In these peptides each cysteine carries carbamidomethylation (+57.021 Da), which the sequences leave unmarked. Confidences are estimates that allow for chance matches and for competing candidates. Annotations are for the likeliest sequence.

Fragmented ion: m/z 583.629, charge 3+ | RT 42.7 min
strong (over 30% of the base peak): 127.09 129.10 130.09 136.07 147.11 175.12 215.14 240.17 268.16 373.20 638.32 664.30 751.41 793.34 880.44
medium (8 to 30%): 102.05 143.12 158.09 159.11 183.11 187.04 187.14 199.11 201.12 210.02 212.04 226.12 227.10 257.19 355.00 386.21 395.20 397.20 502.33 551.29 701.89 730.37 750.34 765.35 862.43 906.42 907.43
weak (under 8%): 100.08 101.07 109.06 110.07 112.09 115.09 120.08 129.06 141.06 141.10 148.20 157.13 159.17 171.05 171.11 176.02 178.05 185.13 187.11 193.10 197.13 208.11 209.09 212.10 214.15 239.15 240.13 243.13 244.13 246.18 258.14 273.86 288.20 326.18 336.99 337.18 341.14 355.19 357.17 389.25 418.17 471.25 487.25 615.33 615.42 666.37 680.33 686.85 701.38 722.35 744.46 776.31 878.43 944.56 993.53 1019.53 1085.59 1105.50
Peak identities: 147.11 -> y1 +K, 373.20 -> y3 +PE, 187.11 -> y3²⁺, 487.25 -> y4 +N, 244.13 -> y4²⁺, 730.37 -> y6 +DK, 386.21 -> b3 +(carb)-SVR, 664.30 -> b5 +YD, 793.34 -> b6 +E, 906.42 -> b7 +L, 129.10 -> y1-H2O, 130.09 -> y1-NH3, 258.14 -> y2-H2O, 355.19 -> y3-H2O, 357.17 -> y6-NH3²⁺, 212.10 -> b2-H2O, 776.31 -> b6-NH3, 765.35 -> a6, 878.43 -> a7, 471.25 -> int(LDKN), 102.05 -> imm E, 112.09 -> imm R-NH3, 136.07 -> imm Y
Candidate: (carb)-SVRYDELLDKNPEK
Est. probability: 0.85
PTMs: carbamylation on the N-terminus
Calculated mass: 1747.8741 Da
Matched intensity: 32%
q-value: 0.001
Protein's organism: Streptomyces coelicolor
Order not shown by the fragments: S1-R3, Y4-D5, D9-K10, P12-E13

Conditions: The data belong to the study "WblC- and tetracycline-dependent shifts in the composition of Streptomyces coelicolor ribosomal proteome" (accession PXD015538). The analysed material came from Streptomyces coelicolor A3(2). Recorded for this sample: strain: A3(2); material: 70S ribosome fraction; genotype: wblC deletion mutant; treatment: tetracycline; dose: 0.25 µg/ml; time: 2 h. Proteins were cut into peptides with trypsin. Instrument = Q Exactive; fragmentation = HCD.